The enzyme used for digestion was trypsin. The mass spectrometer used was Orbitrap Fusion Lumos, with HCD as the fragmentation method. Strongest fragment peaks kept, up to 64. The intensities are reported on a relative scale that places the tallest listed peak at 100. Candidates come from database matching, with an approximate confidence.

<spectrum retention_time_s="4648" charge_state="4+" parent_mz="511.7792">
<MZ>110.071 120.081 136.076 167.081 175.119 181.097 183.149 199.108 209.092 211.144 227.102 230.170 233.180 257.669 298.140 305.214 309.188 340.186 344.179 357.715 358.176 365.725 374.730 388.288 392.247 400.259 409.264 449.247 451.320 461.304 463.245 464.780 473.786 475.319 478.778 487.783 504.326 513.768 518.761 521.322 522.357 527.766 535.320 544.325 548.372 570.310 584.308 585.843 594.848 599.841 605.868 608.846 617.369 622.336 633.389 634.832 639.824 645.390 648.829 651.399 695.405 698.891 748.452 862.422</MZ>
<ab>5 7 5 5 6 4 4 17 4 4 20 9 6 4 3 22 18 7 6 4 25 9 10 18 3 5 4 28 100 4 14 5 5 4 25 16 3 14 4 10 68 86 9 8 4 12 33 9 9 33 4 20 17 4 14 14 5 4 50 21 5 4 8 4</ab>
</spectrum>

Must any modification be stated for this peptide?
Yes, list a TMTpro tag on the N-terminus, phosphorylation on S3 and a TMTpro tag on K12.

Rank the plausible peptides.
- [+304.2071]-SRS[+79.9663]PLELEPEAK[+304.2071] (fairly high)

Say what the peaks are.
{"451.320": "y1", "522.357": "y2", "651.399": "y3", "748.452": "y4", "374.730": "y4++", "392.247": "b1", "358.176": "b3++", "463.245": "b5++", "527.766": "b6++", "584.308": "b7++", "648.829": "b8++", "633.389": "y3-H2O", "365.725": "y4-H2O++", "617.369": "b3-H3PO4", "309.188": "b3-H3PO4++", "357.715": "b4-H3PO4++", "478.778": "b6-H3PO4++", "518.761": "b6-H2O++", "535.320": "b7-H3PO4++", "599.841": "b8-H3PO4++", "639.824": "b8-H2O++", "183.149": "PL-CO internal", "199.108": "EP-CO internal", "209.092": "EP-H2O internal", "211.144": "PL internal", "227.102": "EP internal", "298.140": "PEA internal", "340.186": "PLE internal", "305.214": "cleaved tag"}

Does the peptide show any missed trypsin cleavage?
Yes, 1; the enzyme did not cut after R2.

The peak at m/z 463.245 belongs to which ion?
m/z 463.245 is labelled b5++, which refers to the first 5 residues (SRSPL), charge 2+.